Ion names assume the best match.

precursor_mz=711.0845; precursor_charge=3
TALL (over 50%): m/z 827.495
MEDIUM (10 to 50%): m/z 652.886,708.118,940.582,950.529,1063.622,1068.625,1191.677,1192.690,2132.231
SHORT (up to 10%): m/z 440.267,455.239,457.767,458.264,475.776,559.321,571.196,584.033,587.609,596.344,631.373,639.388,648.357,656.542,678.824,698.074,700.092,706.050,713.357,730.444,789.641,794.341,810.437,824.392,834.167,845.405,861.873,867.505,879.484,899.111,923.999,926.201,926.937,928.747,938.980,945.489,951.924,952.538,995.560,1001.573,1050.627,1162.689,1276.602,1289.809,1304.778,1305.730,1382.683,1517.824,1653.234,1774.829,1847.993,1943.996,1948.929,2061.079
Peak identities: 631.373 [y(6)] | 730.444 [y(7)] | 827.495 [y(8)] | 940.582 [y(9)] | 1068.625 [y(10)] | 458.264 [b(4)] | 950.529 [b(10)] | 475.776 [b(10)^2] | 1063.622 [b(11)] | 1191.677 [b(12)] | 596.344 [b(12)^2] | 1304.778 [b(13)] | 652.886 [b(13)^2] | 1050.627 [y(10)-H2O] | 440.267 [b(4)-H2O]
Sequence: LSTRPVGPAALQLPVALNSVK
Chance of being right: 90%
Formula: C96H167N27O27; Error: -9.8 ppm; Bond coverage: 7 of 20; Protein: Envoplakin (EVPL, Q92817); Location: 594-614; Protein's organism: Homo sapiens; Observed mass: 2130.232 Da; Termini: one end was not made by the enzyme

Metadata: The biological material was derived from Homo sapiens. Sample details: material: esophageal biopsy. Proteolytic enzyme: trypsin. Note that the instrument was timsTOF Pro 2.